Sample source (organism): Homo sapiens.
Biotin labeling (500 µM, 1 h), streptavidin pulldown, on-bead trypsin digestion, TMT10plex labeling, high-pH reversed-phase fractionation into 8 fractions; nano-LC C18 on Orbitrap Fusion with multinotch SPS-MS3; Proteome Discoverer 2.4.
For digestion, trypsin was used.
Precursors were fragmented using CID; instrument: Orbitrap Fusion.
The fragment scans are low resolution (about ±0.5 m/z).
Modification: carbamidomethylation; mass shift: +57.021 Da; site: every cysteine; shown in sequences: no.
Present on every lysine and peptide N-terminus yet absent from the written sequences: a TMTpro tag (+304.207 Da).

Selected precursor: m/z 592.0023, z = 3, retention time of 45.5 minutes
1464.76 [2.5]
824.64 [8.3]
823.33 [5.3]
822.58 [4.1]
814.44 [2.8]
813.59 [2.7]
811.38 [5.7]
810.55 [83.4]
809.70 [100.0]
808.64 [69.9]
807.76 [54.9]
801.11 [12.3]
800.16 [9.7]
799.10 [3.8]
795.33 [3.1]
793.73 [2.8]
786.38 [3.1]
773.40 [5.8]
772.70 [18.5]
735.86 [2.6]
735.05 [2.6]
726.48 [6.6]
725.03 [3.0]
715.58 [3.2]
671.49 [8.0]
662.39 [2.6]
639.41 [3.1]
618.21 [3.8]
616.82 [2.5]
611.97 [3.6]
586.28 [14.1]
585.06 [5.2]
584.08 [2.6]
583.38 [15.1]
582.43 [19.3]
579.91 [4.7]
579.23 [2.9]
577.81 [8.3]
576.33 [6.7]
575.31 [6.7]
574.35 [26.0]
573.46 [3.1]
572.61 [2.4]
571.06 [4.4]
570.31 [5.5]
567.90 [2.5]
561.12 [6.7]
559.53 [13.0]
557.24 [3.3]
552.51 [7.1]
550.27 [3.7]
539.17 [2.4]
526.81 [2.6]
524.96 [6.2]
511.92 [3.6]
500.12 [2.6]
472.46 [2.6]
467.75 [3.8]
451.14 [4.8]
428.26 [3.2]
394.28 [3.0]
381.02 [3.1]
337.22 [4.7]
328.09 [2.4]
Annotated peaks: 524.96 b8^2+, 552.51 y2, 559.53 b9-18^2+, 570.31 y9^2+, 586.28 parent-18^3+, 611.97 b10^2+, 639.41 y3, 662.39 b11^2+, 726.48 y4, 813.59 y5
Candidates:
1. SSRPASASSSTK: 90%
Calculated mass: 1772.9878 Da; Precursor mass error: -1.5 ppm; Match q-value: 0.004; Source protein: Nuclear receptor coactivator 6 (NCOA6, Q14686); Location: 2038-2049; Taxon: Homo sapiens; Residues the ladder does not order: S1-R3, P4-A7